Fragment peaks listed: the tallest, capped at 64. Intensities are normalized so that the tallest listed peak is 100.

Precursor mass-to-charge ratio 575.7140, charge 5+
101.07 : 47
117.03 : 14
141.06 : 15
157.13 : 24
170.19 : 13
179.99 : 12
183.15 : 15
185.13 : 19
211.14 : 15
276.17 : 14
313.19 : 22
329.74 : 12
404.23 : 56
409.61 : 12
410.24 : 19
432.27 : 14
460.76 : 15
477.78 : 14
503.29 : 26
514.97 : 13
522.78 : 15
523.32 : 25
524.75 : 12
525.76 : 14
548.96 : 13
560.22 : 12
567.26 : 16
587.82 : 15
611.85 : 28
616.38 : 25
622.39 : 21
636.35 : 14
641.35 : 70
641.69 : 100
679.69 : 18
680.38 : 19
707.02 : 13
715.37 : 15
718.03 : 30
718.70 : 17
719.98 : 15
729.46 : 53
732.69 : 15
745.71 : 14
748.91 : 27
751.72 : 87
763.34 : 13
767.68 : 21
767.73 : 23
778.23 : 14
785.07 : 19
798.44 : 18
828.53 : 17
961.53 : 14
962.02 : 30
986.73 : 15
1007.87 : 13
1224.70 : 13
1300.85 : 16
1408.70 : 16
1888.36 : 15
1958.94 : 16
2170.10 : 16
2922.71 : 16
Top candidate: ALQPLVTDDPTQVHHHQEVILVQTR (secure)
Formula: C126H204N38O39; Source protein: Transcriptional repressor protein YY1 (YY1, P25490); Organism: Homo sapiens; Order taken from the database: A1-L2, P10-Q12, H16-E18, T24-R25
Interpreted peaks:
641.69: y16+++ iso1
751.72: y19+++
641.35: y16+++
404.23: y3
729.46: y6
101.07: imm. Q
962.02: y16++ iso1
718.03: y18+++
611.85: y10++
748.91: y12++
503.29: y4
523.32: b5
616.38: y5
157.13: a2
313.19: b3
622.39: b6
680.38: y11++
185.13: b2
410.24: b4
679.69: y17+++
798.44: y13++
828.53: y7
211.14: int(PL)
183.15: int(PL-CO)
961.53: y16++
276.17: y2

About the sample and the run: Source organism: Homo sapiens. The sample: strain: U2OS; material: cells; method: Q Exactive HF; fraction: F0. The technique used to fragment the peptides was HCD.